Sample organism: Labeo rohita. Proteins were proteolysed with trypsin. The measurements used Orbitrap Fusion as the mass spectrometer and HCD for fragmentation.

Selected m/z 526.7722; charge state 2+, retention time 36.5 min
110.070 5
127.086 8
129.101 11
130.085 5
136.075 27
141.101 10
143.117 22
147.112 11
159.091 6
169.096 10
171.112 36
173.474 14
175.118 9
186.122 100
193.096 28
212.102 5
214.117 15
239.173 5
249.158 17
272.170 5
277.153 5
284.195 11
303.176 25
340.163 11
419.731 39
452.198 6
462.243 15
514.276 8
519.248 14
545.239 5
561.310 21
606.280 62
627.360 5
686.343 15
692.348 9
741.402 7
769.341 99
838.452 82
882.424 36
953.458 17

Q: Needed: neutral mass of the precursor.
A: The calculation (m/z − 1.00728) × 2 returns 1051.530 Da.

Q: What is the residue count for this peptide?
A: Residues: 10.

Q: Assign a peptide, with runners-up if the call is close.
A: VAIYSTDGAR [very high, 99%]

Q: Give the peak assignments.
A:
y7: 769.34
y6: 606.28
y8: 882.42
b2: 171.11
Y immonium: 136.08
y3: 303.18
a2: 143.12
y9: 953.46
int. IY-CO: 249.16
y5: 519.25
b3: 284.20
y1: 175.12
int. IY: 277.15

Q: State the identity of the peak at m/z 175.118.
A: The identity of the m/z 175.118 peak is y1: the last residue (R), charge 1+.

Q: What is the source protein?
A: Calcium uniporter protein (ROHU_019903, A0A498N0B1), residues 69 to 78.

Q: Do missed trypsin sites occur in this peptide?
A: Missed cleavages: none.